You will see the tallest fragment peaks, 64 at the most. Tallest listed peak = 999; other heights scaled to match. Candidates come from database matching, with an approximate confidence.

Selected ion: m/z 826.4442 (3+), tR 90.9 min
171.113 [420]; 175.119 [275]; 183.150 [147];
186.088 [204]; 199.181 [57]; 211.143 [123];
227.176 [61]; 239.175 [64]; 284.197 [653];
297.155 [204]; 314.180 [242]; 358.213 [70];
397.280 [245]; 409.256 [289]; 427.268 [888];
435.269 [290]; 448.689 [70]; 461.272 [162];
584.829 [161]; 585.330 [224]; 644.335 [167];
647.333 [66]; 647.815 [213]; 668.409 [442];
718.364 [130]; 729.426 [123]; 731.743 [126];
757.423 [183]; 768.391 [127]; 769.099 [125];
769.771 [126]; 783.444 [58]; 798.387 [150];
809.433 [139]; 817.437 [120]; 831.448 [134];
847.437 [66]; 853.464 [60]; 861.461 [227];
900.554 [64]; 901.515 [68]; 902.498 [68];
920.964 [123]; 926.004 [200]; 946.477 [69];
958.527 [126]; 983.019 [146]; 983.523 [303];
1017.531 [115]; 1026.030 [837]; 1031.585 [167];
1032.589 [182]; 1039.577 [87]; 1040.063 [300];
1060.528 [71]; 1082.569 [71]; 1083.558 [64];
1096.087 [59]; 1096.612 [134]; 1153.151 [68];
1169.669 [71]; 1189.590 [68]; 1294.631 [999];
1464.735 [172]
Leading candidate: GQKIPIFSAAGLPHNDIAAQIC[+57.0215]R (almost certain)
PTMs: carbamidomethylation on C22 | Theoretical neutral mass: 2476.3009 Da | Precursor error: +4.0 ppm | Share of listed intensity explained: 51% | Backbone bonds with an ion: 14 of 22 | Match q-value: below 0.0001 | Precursor neutral mass: 2476.311 Da | Order not shown by the fragments: G1-Q2, P5-I6, S8-A9, G11-L12, P13-H14, A19-C22
Fragment assignments: internal GL = 171.113, y1+ = 175.119, internal IP-CO = 183.150, b2+ = 186.088, internal IP = 211.143, b3-NH3+ = 297.155, b3+ = 314.180, internal PIF = 358.213, b4-H2O+ = 409.256, b4+ = 427.268, y5+ = 647.333, y11++ = 647.815, y6+ = 718.364, b15-H2O++ = 757.423, y14++ = 768.391, y7+ = 831.448, y16++ = 847.437, y17++ = 920.964, y8+ = 946.477, y19-NH3++ = 1017.531, y19++ = 1026.030, y9+ = 1060.528, y20++ = 1082.569, y11+ = 1294.631, y13+ = 1464.735

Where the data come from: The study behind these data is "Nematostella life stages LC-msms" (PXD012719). Derived from Nematostella vectensis. The peptides result from digestion with trypsin. The measurements used Q Exactive as the mass spectrometer and HCD for fragmentation.